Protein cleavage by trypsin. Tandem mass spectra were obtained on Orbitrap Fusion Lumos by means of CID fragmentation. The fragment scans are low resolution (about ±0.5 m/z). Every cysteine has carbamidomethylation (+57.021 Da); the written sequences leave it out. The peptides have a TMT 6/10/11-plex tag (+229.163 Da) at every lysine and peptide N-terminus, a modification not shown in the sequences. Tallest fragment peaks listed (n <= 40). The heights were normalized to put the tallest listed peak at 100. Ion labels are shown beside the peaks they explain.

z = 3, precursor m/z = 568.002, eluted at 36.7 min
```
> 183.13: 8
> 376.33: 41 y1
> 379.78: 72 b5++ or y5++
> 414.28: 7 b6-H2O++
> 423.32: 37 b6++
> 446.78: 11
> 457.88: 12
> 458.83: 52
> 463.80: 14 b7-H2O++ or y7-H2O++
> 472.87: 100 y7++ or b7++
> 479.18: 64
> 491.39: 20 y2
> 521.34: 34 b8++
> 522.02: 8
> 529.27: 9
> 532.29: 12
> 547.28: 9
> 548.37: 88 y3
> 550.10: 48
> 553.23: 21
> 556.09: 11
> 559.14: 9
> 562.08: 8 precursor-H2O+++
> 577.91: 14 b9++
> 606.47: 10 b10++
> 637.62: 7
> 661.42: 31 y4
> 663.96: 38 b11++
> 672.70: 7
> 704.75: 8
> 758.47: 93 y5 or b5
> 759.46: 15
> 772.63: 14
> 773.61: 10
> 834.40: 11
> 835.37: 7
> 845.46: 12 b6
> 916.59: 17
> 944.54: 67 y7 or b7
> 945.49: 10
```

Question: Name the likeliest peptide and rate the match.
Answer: RPSSTSVPLGDK
Conf.: 0.99

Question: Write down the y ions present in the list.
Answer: y1, y2, y3 and y4.

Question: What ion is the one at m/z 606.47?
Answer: m/z 606.47 = b10++; the first 10 residues (RPSSTSVPLG), charge 2+.

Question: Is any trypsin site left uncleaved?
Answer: The peptide contains none.

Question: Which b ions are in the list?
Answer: b6, b8, b9, b10 and b11.